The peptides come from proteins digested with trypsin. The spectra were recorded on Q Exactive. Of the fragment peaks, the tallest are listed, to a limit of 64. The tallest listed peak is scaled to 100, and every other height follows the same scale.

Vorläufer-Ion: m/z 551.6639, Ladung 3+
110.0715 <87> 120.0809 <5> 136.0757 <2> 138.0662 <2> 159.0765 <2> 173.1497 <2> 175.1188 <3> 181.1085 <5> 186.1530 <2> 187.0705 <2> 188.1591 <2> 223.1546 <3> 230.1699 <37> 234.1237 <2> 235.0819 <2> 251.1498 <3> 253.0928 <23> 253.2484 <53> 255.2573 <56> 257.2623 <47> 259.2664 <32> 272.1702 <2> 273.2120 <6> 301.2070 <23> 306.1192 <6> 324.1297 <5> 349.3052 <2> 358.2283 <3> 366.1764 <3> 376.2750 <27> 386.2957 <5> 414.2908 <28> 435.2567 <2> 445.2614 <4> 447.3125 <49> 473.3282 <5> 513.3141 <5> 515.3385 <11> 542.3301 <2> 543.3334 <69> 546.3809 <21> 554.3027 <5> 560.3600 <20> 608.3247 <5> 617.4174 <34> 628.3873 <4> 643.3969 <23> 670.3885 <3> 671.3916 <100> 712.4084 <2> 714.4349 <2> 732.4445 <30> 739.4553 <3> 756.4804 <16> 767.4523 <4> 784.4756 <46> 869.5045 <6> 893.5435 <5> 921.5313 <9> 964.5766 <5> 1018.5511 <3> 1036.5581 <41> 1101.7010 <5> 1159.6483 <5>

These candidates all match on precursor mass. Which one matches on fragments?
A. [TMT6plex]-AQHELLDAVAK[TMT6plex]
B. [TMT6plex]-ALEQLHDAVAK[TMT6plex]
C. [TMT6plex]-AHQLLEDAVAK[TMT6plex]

B; [TMT6plex]-ALEQLHDAVAK[TMT6plex]. Matched b and y ions: 9 for A, 15 for B and 9 for C.

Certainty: very high
Peaks accounted for:
| m/z | ion |
|---|---|
| 110.07 | imm(H) |
| 159.08 | internal DA-CO |
| 187.07 | internal DA |
| 223.15 | internal LH-CO |
| 230.17 | intact tag |
| 251.15 | internal LH |
| 253.09 | internal HD |
| 273.21 | a1 |
| 301.21 | b1 |
| 324.13 | internal HDA |
| 366.18 | internal LHD |
| 376.28 | y1 |
| 386.30 | a2 |
| 414.29 | b2 |
| 435.26 | y6²⁺ |
| 447.31 | y2 |
| 515.34 | a3 |
| 543.33 | b3 |
| 546.38 | y3 |
| 554.30 | b8²⁺ |
| 617.42 | y4 |
| 643.40 | a4 |
| 671.39 | b4 |
| 714.43 | y5-H2O |
| 732.44 | y5 |
| 756.48 | a5 |
| 767.45 | b5-NH3 |
| 784.48 | b5 |
| 869.50 | y6 |
| 893.54 | a6 |
| 921.53 | b6 |
| 964.58 | y7-H2O |
| 1018.55 | b7-H2O |
| 1036.56 | b7 |